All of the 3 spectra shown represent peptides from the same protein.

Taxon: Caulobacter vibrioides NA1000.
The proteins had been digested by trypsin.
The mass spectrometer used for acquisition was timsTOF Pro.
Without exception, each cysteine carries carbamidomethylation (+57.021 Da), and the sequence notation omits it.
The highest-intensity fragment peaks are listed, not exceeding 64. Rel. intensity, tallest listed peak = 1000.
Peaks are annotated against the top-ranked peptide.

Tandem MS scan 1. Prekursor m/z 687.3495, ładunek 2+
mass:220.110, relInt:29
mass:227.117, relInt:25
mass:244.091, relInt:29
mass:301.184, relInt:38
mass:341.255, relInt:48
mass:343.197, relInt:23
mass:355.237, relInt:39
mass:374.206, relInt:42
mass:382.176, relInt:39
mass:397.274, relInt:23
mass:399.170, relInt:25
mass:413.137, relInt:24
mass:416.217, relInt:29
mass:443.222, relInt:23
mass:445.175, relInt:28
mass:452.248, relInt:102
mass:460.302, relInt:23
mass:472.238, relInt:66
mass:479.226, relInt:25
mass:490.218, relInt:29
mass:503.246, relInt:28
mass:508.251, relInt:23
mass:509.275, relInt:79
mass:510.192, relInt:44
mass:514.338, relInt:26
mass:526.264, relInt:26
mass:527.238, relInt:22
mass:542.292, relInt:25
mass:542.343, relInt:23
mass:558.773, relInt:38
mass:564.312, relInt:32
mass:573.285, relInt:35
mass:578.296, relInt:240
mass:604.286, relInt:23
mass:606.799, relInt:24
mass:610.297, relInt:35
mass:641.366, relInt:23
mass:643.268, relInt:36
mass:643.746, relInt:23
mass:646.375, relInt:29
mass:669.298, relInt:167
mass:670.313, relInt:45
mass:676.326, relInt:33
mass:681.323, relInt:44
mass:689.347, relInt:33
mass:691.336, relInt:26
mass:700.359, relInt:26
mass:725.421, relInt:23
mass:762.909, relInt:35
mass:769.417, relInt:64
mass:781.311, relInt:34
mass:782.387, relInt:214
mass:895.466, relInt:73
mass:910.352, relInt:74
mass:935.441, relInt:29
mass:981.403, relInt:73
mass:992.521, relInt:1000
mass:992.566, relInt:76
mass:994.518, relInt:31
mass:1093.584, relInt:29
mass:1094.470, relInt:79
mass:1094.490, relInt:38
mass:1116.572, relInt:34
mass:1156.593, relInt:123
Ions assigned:
y4	452.248
y5	509.275
y6	669.298
y7	782.387
y8	895.466
y9	992.521
y10^2	578.296
b3	382.176
b4	479.226
YPI internal	374.206
Hits:
- AFYPILCGSAFK (prob. 0.99)

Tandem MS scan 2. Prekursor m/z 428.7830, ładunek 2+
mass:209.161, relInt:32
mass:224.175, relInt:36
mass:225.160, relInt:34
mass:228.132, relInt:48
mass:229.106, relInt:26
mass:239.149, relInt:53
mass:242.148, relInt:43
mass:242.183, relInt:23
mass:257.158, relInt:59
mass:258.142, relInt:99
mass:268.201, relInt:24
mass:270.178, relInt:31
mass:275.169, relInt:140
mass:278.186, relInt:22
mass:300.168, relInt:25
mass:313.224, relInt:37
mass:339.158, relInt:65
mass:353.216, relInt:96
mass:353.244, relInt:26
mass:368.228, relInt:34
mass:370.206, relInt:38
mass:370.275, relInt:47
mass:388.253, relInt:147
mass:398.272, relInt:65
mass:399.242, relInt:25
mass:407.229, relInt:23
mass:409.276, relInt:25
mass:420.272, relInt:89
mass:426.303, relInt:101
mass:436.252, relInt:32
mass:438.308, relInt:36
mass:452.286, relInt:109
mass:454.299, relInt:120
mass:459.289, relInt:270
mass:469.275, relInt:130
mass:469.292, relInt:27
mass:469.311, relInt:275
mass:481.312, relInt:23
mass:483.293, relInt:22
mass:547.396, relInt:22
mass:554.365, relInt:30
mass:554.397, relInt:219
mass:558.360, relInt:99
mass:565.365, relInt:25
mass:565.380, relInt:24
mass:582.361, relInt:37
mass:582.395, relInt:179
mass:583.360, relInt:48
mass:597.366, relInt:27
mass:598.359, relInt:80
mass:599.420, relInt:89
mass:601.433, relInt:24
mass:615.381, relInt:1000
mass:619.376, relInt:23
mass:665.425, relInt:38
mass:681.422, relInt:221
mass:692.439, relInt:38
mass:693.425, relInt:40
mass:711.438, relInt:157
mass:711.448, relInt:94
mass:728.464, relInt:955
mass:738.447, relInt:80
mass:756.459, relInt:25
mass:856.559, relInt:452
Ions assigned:
y2	275.169
y3	388.253
y4	459.289
y5	558.360
y6	615.381
y7	728.464
b2	242.183
b4	398.272
b5	469.311
b6	582.395
y2-H2O	257.158
y2-NH3	258.142
y6-NH3	598.359
y7-NH3	711.438
b2-H2O	224.175
b2-NH3	225.160
b5-NH3	452.286
b6-NH3	565.365
b7-H2O	692.439
b7-NH3	693.425
a6	554.397
precursor-NH3^2	420.272
precursor	856.559
GVA internal	228.132
LQ internal	242.148
LGV internal	270.178
Hits:
- KLGVALQK (prob. 0.99)

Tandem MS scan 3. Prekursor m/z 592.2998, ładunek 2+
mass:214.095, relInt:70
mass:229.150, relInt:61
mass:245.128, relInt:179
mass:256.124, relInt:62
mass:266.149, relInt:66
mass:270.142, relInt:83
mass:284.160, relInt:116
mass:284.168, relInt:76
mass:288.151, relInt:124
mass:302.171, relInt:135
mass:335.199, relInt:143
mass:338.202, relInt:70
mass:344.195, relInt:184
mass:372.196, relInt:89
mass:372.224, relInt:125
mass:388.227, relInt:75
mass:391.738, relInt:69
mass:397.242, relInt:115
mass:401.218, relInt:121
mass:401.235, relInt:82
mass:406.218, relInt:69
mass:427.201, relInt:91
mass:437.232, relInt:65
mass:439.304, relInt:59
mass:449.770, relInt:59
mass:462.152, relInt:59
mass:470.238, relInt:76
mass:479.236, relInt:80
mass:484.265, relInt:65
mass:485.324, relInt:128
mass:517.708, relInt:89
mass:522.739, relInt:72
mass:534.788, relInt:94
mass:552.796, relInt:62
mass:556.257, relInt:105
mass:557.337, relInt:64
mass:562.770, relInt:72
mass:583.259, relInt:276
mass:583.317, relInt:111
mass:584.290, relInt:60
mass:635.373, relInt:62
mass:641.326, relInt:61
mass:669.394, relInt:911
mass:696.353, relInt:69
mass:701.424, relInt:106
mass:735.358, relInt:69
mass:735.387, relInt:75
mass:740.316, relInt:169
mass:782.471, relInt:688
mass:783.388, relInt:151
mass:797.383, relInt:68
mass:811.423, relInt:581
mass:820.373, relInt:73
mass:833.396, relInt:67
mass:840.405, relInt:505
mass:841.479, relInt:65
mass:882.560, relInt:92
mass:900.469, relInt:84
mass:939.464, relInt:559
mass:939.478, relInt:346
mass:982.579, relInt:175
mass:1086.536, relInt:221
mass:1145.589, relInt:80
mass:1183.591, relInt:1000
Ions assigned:
y4	583.259
y5	696.353
y6	783.388
y7	840.405
y8	939.478
y8^2	470.238
y9	1086.536
b2	245.128
b3	344.195
b4	401.218
b6-H2O	583.317
precursor	1183.591
SLT-H2O internal	284.160
SLT internal	302.171
Hits:
- PFVGSLTFCR (prob. 0.99)

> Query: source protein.
Elongation factor G (fusA, B8H414).

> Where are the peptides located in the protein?
AFYPILCGSAFK (253-264), PFVGSLTFCR (320-329), KLGVALQK (423-430).

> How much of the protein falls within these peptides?
The covered part amounts to 30 of 692 residues (4%).